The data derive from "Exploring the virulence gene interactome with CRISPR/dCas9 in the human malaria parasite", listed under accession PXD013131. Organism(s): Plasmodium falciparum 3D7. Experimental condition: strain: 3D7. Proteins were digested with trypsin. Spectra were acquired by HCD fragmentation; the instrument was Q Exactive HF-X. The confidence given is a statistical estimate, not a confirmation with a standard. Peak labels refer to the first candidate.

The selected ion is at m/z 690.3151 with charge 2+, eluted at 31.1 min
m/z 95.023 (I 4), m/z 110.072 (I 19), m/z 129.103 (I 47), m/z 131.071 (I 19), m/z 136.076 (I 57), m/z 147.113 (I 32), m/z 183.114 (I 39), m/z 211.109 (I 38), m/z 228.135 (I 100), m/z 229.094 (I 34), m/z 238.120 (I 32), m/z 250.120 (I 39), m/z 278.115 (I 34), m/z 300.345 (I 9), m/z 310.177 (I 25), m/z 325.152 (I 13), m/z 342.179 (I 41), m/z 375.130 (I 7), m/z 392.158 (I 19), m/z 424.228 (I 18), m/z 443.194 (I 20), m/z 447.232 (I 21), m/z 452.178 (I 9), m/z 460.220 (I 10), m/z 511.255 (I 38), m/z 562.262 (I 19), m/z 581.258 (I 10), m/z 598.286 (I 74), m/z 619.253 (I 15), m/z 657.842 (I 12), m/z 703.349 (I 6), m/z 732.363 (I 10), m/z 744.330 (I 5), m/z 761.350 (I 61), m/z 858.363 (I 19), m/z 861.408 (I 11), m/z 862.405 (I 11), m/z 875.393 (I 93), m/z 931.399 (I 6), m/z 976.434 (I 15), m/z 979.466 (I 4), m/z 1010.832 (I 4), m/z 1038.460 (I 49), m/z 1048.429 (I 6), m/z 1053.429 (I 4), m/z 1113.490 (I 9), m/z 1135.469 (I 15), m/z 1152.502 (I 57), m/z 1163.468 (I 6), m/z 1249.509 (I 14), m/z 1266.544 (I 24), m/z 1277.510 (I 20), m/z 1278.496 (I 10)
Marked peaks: 147.113 is y1 | 310.177 is y2 | 511.255 is y4 | 598.286 is y5 | 761.350 is y6 | 875.393 is y7 | 1038.460 is y8 | 1152.502 is y9 | 1266.544 is y10 | 228.135 is b2 | 342.179 is b3 | 129.103 is y1-H2O | 581.258 is y5-NH3 | 744.330 is y6-NH3 | 858.363 is y7-NH3 | 1135.469 is y9-NH3 | 1249.509 is y10-NH3 | 211.109 is b2-NH3 | 325.152 is b3-NH3 | 1053.429 is b9-NH3 | 229.094 is internal NN | 250.120 is internal NY-CO | 278.115 is internal NY | 392.158 is internal NNY | 452.178 is internal NYSS | 136.076 is imm(Y)
Possible sequences:
  INNYNYSSNYK | high
Modified residues: none; Formula: C61H86N16O21; Calculated mass: 1378.6153 Da; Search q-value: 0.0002; Protein: RNA-binding protein, putative (PF3D7_1110400, Q8IIQ7); Residues: 1403-1413; Neutral mass: 1378.616 Da